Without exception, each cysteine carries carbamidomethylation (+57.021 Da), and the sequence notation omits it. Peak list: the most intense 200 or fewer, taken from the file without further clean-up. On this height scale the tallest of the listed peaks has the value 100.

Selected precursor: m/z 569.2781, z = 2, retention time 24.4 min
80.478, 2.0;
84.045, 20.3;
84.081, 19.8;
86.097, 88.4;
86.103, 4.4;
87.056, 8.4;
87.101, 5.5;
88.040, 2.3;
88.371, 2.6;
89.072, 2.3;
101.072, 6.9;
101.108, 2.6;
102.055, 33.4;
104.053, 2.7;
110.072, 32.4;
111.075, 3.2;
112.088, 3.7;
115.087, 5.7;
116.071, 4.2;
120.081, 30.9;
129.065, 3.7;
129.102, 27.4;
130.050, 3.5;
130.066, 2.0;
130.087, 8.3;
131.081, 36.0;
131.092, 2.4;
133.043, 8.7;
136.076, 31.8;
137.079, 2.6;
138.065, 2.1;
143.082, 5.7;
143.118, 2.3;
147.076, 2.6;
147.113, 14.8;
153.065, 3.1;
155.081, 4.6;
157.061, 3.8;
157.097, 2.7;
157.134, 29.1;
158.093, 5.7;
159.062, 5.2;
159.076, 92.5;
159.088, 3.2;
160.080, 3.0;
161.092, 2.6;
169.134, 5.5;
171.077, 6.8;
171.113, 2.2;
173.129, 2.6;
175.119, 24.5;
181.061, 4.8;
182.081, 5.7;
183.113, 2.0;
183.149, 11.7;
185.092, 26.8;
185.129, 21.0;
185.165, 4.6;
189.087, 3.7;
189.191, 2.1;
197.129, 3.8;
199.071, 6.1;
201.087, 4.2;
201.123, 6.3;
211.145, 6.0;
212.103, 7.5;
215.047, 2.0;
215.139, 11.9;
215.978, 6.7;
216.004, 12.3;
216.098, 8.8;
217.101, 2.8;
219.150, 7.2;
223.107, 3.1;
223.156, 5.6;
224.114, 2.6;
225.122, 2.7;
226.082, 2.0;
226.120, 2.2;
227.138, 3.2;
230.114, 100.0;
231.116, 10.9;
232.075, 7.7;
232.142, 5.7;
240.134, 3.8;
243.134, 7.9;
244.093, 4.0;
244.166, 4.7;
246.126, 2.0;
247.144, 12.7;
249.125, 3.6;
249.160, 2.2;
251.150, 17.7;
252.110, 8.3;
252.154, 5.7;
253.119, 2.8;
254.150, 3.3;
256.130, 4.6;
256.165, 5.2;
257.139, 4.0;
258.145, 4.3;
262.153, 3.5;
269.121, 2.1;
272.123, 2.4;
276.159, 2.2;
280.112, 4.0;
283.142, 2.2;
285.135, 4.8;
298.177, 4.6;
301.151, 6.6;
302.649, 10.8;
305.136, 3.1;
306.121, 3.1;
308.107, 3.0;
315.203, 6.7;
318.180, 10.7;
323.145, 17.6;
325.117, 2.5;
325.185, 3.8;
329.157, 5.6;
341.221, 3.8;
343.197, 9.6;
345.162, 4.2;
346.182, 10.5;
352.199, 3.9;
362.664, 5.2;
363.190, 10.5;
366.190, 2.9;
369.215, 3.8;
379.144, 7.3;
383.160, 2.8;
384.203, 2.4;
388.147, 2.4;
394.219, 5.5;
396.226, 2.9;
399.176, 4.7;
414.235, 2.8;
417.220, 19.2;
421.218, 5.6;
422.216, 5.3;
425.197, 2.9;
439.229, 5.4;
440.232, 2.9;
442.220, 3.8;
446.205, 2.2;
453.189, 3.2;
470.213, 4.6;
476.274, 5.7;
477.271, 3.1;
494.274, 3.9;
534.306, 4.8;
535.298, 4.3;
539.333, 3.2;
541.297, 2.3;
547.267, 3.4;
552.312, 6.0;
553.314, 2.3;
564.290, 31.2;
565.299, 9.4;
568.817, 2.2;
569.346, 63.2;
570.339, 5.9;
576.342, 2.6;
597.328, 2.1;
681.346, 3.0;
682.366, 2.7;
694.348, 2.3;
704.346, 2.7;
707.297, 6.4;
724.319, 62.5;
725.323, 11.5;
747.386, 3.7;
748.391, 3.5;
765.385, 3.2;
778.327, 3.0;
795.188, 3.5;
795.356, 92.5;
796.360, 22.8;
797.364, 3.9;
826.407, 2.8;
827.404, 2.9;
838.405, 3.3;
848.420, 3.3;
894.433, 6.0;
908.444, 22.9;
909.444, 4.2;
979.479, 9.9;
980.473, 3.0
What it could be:
* SAALACFANGR - very strong
Molecular formula: C47H76N16O15S
Calculated monoisotopic mass: 1136.5397 Da
Error: +1.7 ppm
Intensity explained: 50%
Cleavages seen: 9 of 10
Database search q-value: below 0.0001
Organism: Echinococcus multilocularis
Stretches of unproven order: S1-A2
Peak annotations: 175.12: y1+ +R, 232.14: y2+ +G, 346.18: y3+ +N, 417.22: y4+ +A, 564.29: y5+ +F, 724.32: y6+ +C, 362.66: y6++, 795.36: y7+ +A, 908.44: y8+ +L, 979.48: y9+ +A, 159.08: b2+ +SA, 230.11: b3+ +A, 343.20: b4+ +L, 414.24: b5+ +A, 158.09: y1-NH3+, 329.16: y3-NH3+, 547.27: y5-NH3+, 707.30: y6-NH3+, 778.33: y7-NH3+, 212.10: b3-H2O+, 325.19: b4-H2O+, 396.23: b5-H2O+, 131.08: a2+, 315.20: a4+, 115.09: int. AA-CO, 143.08: int. AA, 157.13: int. AL-CO, 185.13: int. AL, 232.08: int. AC, 256.17: int. AAL, 280.11: int. CF-CO, 308.11: int. CF, 345.16: int. LAC, 379.14: int. ACF, 86.10: imm(L/I), 87.06: imm(N), 112.09: imm(R-NH3), 120.08: imm(F), 133.04: imm(C(cam)), 87.10: imm(L/I) iso1, 160.08: b2+ iso1, 231.12: b3+ iso1, 725.32: y6+ iso1, 796.36: y7+ iso1, 797.36: y7+ iso2, 909.44: y8+ iso1

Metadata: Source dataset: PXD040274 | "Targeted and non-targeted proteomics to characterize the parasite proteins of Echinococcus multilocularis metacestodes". The material is from Echinococcus multilocularis. Sample conditions: material: metacestode vesicle tissue; method: nanoLC C18, Q Exactive, data-dependent label-free. The enzyme used for digestion was trypsin. Peptide fragmentation: HCD.